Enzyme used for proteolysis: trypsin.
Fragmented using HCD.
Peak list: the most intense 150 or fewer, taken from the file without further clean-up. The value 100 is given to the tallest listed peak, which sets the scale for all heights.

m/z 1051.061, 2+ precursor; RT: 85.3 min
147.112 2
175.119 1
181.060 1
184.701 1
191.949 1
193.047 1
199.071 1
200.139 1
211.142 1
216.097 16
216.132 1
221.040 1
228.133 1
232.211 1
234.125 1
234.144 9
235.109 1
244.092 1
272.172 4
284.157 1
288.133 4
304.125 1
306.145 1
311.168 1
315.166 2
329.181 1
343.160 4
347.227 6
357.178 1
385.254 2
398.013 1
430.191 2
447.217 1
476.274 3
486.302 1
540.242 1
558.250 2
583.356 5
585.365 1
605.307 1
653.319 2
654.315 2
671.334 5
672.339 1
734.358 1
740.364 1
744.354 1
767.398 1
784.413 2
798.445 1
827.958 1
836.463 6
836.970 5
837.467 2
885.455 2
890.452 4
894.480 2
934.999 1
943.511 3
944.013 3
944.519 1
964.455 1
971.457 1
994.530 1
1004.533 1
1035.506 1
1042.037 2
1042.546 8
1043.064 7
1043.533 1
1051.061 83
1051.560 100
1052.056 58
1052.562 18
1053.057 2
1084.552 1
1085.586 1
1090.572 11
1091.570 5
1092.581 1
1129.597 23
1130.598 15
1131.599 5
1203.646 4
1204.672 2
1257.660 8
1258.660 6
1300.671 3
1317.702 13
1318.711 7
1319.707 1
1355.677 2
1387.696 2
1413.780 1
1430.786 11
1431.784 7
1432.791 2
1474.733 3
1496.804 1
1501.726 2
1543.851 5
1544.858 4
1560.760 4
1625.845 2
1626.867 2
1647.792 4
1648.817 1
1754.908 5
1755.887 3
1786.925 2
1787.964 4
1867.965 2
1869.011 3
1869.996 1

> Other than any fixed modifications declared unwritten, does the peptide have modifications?
No modifications to list.

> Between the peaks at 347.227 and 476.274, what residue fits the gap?
The two peaks differ by 129.047; this matches glutamate (E), residue mass 129.043.

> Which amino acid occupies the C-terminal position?
Lysine, symbol K.

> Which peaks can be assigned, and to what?
y1 +K at 147.112 | y2 +S at 234.144 | y3 +L at 347.227 | y4 +E at 476.274 | y5 +E at 605.307 | y6 +E at 734.358 | y7 +R at 890.452 | y9 +SL at 1090.572 | y10 +I at 1203.646 | y11 +N at 1317.702 | y12 +L at 1430.786 | y13 +L at 1543.851 | y14^2 +Q at 836.463 | y15 +D at 1786.925 | y16^2 +V at 943.511 | b2 +SQ at 216.097 | b3 +V at 315.166 | b4 +D at 430.191 | b5 +Q at 558.250 | b6 +L at 671.334 | b7 +L at 784.413 | b13 at 1496.804 | b14 +E at 1625.845 | b16 +EL at 1867.965 | y2-H2O at 216.132 | y11-NH3 at 1300.671 | y14-NH3^2 at 827.958 | y15-NH3^2 at 885.455 | y16-NH3 at 1869.011 | y16-NH3^2 at 934.999 | b2-NH3 at 199.071 | b5-H2O at 540.242 | b6-H2O at 653.319 | b6-NH3 at 654.315 | b7-NH3 at 767.398 | prec-H2O^2 at 1042.037 | prec-NH3^2 at 1042.546 | prec^2 at 1051.061 | int QV-CO at 200.139 | int QV at 228.133 | int DQ at 244.092 | int QVD at 343.160 | int DQL at 357.178 | b6 M+1 at 672.339 | y14^2 M+1 at 836.970 | y14^2 M+2 at 837.467 | y16^2 M+1 at 944.013 | y16^2 M+2 at 944.519 | prec^2 M+1 at 1051.560 | prec^2 M+2 at 1052.056 | prec^2 M+3 at 1052.562 | y9 M+1 at 1091.570 | y9 M+2 at 1092.581 | y11 M+1 at 1318.711 | y11 M+2 at 1319.707 | y12 M+1 at 1431.784 | y12 M+2 at 1432.791 | y13 M+1 at 1544.858

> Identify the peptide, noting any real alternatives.
SQVDQLLNISLREEELSK
P(correct): 0.99

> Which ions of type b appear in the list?
b2, b3, b4, b5, b6, b7, b13, b14 and b16.

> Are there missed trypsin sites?
Yes: after R12 (1 in all).

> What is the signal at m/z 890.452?
m/z 890.452 is due to y7, that is, the last 7 residues (REEELSK), charge 1+.